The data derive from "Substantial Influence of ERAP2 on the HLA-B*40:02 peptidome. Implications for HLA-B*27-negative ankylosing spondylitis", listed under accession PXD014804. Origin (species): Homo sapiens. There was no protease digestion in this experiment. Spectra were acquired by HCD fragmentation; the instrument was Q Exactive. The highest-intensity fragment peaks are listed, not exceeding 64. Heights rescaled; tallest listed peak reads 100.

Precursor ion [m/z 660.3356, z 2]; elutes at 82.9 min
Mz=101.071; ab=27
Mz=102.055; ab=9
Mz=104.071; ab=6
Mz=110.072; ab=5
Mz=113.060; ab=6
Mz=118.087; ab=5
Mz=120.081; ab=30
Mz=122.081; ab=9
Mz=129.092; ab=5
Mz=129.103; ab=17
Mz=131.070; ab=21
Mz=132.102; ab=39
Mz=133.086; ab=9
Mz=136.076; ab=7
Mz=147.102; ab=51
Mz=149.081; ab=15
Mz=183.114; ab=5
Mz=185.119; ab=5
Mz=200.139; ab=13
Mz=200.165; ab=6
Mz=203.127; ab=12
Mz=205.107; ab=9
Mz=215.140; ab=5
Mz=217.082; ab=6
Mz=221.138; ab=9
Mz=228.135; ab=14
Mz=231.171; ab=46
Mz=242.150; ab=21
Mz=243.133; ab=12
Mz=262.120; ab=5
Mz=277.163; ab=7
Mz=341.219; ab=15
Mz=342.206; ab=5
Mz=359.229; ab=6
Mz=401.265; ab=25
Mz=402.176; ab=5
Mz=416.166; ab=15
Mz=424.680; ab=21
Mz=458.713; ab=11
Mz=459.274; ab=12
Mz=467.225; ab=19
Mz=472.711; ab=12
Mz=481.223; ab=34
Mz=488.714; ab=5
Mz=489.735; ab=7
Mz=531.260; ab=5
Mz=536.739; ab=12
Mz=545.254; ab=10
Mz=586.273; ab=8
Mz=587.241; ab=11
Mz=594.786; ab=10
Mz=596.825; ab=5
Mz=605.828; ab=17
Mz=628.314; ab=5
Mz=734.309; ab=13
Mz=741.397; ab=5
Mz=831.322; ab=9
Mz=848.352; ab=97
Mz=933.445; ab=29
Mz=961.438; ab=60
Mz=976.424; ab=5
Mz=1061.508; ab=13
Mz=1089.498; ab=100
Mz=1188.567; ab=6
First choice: GERDEFNIQVL (prob. 99%)
Modified residues: none
Formula: C57H90N16O20
Precursor error: +3.7 ppm
Share of listed intensity explained: 66%
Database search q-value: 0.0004
Protein's organism: Homo sapiens
Measured neutral mass: 1318.657 Da
Order taken from the database: G1-E5
Peaks accounted for:
immonium Q 101.071
immonium E 102.055
immonium F 120.081
y1+ 132.102
internal-NI-CO 200.139
internal-NI 228.135
y2+ 231.171
internal-IQ 242.150
internal-FN 262.120
y3-H2O+ 341.219
y3-NH3+ 342.206
y3+ 359.229
b7-NH3++ 416.166
b7++ 424.680
b8-NH3++ 472.711
b8++ 481.223
b9-NH3++ 536.739
b9++ 545.254
b10-NH3++ 586.273
b5+ 587.241
b10++ 594.786
b6+ 734.309
b7-NH3+ 831.322
b7+ 848.352
a8+ 933.445
b8+ 961.438
a9+ 1061.508
b9+ 1089.498
b10+ 1188.567